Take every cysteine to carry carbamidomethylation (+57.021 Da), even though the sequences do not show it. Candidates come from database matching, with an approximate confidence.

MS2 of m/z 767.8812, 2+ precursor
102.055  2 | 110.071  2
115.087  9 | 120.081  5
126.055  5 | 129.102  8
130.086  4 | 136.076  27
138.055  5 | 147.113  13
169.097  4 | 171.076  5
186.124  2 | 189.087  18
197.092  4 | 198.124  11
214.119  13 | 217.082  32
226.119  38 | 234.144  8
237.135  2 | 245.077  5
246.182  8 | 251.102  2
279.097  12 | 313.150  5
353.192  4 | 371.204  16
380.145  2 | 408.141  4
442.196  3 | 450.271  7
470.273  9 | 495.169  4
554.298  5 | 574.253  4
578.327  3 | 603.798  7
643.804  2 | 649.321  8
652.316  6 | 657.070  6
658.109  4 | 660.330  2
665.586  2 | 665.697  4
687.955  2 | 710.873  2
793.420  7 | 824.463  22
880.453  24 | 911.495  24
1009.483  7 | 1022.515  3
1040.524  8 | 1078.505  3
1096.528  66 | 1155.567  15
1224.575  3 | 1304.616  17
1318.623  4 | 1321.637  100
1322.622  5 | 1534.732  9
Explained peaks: 102.055 E immonium, 120.081 F immonium, 129.102 y1-18, 130.086 y1-17, 147.113 y1, 186.124 a2, 189.087 SE-28 internal, 197.092 b2-17, 198.124 PQ-28 internal, 214.119 b2, 217.082 SE internal, 226.119 PQ internal, 246.182 y2, 313.150 PQS internal, 442.196 PQSE internal, 450.271 y4, 578.327 y5, 652.316 y12-18^2, 793.420 y7, 880.453 y8, 1096.528 y10, 1224.575 y11, 1304.616 y12-17, 1321.637 y12
Peptide call: VNPQSESSQQGFVK
Confidence in the match: 99%
Elemental formula: C65H103N19O24
Theoretical neutral mass: 1533.7423 Da
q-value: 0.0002
Species: Trypanosoma brucei
Order taken from the database: V1-N2, S5-E6, S8-Q9, G11-F12

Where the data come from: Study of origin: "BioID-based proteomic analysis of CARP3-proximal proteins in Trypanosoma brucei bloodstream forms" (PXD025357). The sample was obtained from Trypanosoma brucei. Conditions of this sample: material: cells; time: bloodstream form. Proteolysis: trypsin. Mass spectrometer: Q Exactive. Multiply charged fragments may be listed at their singly charged m/z, since the data were charge-deconvoluted.